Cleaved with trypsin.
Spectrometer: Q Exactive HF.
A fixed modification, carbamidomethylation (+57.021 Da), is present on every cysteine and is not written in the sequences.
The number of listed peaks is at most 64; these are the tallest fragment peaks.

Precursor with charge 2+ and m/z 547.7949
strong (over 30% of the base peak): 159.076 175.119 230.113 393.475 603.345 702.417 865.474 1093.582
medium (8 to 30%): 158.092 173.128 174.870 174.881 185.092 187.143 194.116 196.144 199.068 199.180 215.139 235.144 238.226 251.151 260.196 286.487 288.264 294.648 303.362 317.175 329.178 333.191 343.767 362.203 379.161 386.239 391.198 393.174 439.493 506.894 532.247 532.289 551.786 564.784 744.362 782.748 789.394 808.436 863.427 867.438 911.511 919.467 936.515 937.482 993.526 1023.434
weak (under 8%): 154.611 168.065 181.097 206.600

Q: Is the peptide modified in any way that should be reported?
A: No, none to report.

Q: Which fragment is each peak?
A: 362.20 -> y3 +SQK; 603.35 -> y5 +QI; 702.42 -> y6 +V; 865.47 -> y7 +Y; 936.52 -> y8 +A; 993.53 -> y9 +G; 159.08 -> b2 +TG; 230.11 -> b3 +A; 393.17 -> b4 +Y; 391.20 -> int(YVQ)

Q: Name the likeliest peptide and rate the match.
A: TGAYVQISQK (very strong)

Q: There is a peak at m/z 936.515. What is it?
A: m/z 936.515: y8, the last 8 residues (AYVQISQK), charge 1+.